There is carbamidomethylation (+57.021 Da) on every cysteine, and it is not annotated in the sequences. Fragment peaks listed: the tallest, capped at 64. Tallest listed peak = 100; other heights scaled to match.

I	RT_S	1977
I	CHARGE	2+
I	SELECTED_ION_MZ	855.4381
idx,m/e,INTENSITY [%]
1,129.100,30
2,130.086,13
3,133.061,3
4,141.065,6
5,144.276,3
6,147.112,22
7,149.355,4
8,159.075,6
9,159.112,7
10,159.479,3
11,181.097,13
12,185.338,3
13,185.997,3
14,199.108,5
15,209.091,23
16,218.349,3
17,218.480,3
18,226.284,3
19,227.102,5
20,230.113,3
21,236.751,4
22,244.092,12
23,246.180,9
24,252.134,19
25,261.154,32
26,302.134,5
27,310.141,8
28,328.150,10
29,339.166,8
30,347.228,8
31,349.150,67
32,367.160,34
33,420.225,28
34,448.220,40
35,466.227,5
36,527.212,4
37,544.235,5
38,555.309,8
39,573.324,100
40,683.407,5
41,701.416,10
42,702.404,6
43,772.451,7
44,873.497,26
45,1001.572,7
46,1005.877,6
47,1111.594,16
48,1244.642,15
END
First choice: [Gln->pyro-Glu]-QPASVDQQTAKPETVK
Est. probability: 99%
Mods: cyclisation to pyroglutamate on the N-terminus; Theoretical neutral mass: 1708.8632 Da; Precursor mass error: -0.9 ppm; Backbone bonds with an ion: 10 of 15; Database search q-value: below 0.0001; Protein: Probable endolytic peptidoglycan transglycosylase RlpA (rlpA, A0AA87NSI9); Measured neutral mass: 1708.862 Da; Order not fixed by the main ion series: Q1-P2, A3-S4, D6-Q8, P12-E13
Peak identities:
147.112  y1
246.180  y2
347.228  y3
573.324  y5
701.416  y6
772.451  y7
873.497  y8
1244.642  y11
209.091  b2
367.160  b4
466.227  b5
129.100  y1-H2O
130.086  y1-NH3
555.309  y5-H2O
683.407  y6-H2O
1111.594  y10-H2O
349.150  b4-H2O
448.220  b5-H2O
181.097  a2
252.134  a3
339.166  a4
141.065  internal-AS-H2O
159.075  internal-AS
199.108  internal-PE-CO
227.102  internal-PE
230.113  internal-QT
244.092  internal-DQ
302.134  internal-SVD
310.141  internal-PET-H2O
328.150  internal-PET

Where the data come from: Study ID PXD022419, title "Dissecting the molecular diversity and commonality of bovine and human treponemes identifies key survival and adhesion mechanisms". Sample details: material: cell pellet. The proteins underwent trypsin digestion. Acquisition was done on Q Exactive.